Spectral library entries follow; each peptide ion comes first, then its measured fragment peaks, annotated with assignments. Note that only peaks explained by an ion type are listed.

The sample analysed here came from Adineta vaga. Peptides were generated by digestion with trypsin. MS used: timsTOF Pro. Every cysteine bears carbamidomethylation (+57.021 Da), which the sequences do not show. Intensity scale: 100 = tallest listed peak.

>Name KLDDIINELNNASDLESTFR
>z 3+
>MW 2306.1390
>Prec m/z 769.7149
Ion m/z	intensity %	label
423.237	11	y3
454.231	6	b4-H2O
462.735	5	b8-NH3^2
463.239	5	b8-NH3^2 13C
470.262	7	int(IINE)
471.255	10	b8^2
471.752	10	b8^2 13C
510.267	25	y4
567.311	6	b5-H2O
570.271	5	y10^2
585.323	28	b5
627.301	5	y11^2
633.321	14	b11-NH3^2
639.311	35	y5
641.838	14	b11^2
668.844	8	b12-NH3^2
669.348	11	b12-NH3^2 13C
677.353	48	b12^2
698.407	55	b6
712.362	9	b13-NH3^2
752.387	40	y6
763.714	7	precursor-H2O^3
764.049	26	precursor-NH3^3
778.386	6	b14^2
778.889	9	b14^2 13C
812.451	29	b7
867.420	49	y7
941.492	44	b8
954.451	100	y8
1025.490	23	y9
1054.582	22	b9
1139.536	6	y10
1168.620	9	b10
1236.557	5	y11-NH3
1237.552	6	y11-NH3 13C
1253.584	8	y11
1282.656	5	b11
$$$$
Estimated confidence: 0.90

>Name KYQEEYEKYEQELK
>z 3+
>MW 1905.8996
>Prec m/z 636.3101
Ion m/z	intensity %	label
258.111	10	int(QE)
260.197	13	y2
292.130	12	int(YQ)
292.167	10	b2
403.202	21	b3-NH3
517.300	27	y4
549.270	18	b4
550.213	27	int(YQEE)
630.302	16	precursor-H2O^3
630.635	100	precursor-NH3^3
646.340	45	y5
661.282	22	b5-NH3
678.311	44	b5
735.830	16	y11-NH3^2
744.348	18	y11^2
744.852	22	y11^2 13C
799.870	58	y12-NH3^2
808.384	38	y12^2
808.885	53	y12^2 13C
809.400	63	y6
813.383	10	a6
841.372	29	b6
880.906	12	b13^2
889.912	78	y13^2
937.500	38	y7
942.423	13	a7
970.415	42	b7
1066.537	11	y8
1390.613	8	b10
$$$$
Estimated confidence: 0.99

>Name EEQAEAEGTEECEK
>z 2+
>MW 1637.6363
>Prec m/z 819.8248
Ion m/z	intensity %	label
241.082	5	b2-H2O
311.136	5	int(EQA-H2O)
329.147	13	int(EQA)
369.141	51	b3-H2O
387.152	19	b3
430.194	6	a4
440.178	37	b4-H2O
441.162	5	b4-NH3
458.191	23	b4
565.227	25	y4
569.220	37	b5-H2O
587.230	28	b5
640.259	31	b6-H2O
658.267	28	b6
676.258	5	y5-H2O
681.778	11	y12-H2O^2
682.277	12	y12-NH3^2
690.784	30	y12^2
694.273	36	y5
755.299	5	y13^2
769.299	15	b7-H2O
787.312	22	b7
795.320	18	y6
810.825	7	precursor-H2O^2
811.325	9	precursor-H2O^2 13C
834.335	6	y7-H2O
852.342	100	y7
963.365	7	y8-H2O
981.383	48	y8
1034.411	7	y9-H2O
1052.419	68	y9
1163.453	5	y10-H2O
1181.463	38	y10
1252.500	24	y11
$$$$
Estimated confidence: 0.99